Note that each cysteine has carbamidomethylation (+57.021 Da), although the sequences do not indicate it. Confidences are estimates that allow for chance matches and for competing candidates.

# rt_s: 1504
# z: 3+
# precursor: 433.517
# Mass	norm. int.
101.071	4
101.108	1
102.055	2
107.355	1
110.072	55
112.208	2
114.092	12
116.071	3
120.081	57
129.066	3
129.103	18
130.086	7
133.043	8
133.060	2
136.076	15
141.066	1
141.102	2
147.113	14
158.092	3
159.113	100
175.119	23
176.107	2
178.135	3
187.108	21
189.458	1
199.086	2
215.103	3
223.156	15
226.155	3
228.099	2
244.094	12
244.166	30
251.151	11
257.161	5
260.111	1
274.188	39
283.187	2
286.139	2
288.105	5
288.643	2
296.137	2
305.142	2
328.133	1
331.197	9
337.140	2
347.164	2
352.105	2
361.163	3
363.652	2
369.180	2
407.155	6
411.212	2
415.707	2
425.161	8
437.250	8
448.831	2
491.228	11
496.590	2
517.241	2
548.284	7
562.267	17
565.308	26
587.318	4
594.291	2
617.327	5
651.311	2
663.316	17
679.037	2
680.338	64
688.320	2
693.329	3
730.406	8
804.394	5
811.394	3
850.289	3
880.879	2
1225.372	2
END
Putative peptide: M[+15.9949]GM[+15.9949]HFTACSPK
Assignment confidence: near certain, 99%
Other candidates: nothing close
Chemical formula: C53H83N15O17S3
Bonds covered: 7 of 10
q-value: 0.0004
Peak labels: 147.113: y1; 244.166: y2; 331.197: y3; 491.228: y4; 562.267: y5; 663.316: y6; 352.105: b3; 129.103: y1-18; 130.086: y1-17; 226.155: y2-18; 141.066: b2-64; 425.161: b4-64; 101.108: immonium K; 110.072: immonium H; 120.081: immonium F; 133.043: immonium C(cam)

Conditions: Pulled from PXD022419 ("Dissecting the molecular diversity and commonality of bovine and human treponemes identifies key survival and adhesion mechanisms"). Sample conditions: organism: Treponema pedis; material: cell pellet. Protein cleavage by trypsin. Data acquired on Q Exactive.